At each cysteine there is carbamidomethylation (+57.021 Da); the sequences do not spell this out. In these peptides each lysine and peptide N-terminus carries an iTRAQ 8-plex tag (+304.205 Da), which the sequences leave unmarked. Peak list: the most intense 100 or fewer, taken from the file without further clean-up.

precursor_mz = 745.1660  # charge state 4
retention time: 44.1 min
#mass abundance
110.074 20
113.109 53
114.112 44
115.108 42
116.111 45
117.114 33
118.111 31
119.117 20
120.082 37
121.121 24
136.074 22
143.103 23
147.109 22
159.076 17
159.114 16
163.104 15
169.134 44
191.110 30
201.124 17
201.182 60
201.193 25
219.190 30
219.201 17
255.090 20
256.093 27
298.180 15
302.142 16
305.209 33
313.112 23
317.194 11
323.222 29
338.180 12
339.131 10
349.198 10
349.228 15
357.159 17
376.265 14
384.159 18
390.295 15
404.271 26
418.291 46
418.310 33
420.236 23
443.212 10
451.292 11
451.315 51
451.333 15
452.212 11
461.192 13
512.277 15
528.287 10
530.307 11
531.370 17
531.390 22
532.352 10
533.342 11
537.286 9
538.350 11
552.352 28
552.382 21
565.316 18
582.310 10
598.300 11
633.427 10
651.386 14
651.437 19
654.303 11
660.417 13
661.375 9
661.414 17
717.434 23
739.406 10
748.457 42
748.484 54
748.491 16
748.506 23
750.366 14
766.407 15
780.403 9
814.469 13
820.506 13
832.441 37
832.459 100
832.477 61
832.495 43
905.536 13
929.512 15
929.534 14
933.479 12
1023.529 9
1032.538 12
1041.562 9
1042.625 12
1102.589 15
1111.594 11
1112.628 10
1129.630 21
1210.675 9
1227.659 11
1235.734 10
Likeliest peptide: LLEGDPLSVDQSALTGESLPVTK (firm, 99%)
Theoretical neutral mass: 2976.6481 Da
Explained intensity: 32%
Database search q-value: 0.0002
Measured neutral mass: 2976.635 Da
Peak labels: [(113.109, "reporter"), (114.112, "reporter"), (115.108, "reporter"), (116.111, "reporter"), (117.114, "reporter"), (118.111, "reporter"), (119.117, "reporter"), (121.121, "reporter"), (390.295, "a1"), (418.291, "b1"), (451.315, "y1"), (531.390, "b2"), (633.427, "y3-18"), (651.437, "y3"), (660.417, "b3"), (717.434, "b4"), (748.484, "y4"), (814.469, "b5-18"), (832.477, "b5"), (929.534, "b6"), (1042.625, "b7"), (1129.630, "b8"), (1210.675, "b9-18"), (1235.734, "y9")]

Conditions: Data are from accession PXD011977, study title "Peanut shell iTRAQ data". This sample is of Arachis hypogaea origin. The protease used was trypsin. Data acquired on TripleTOF 5600.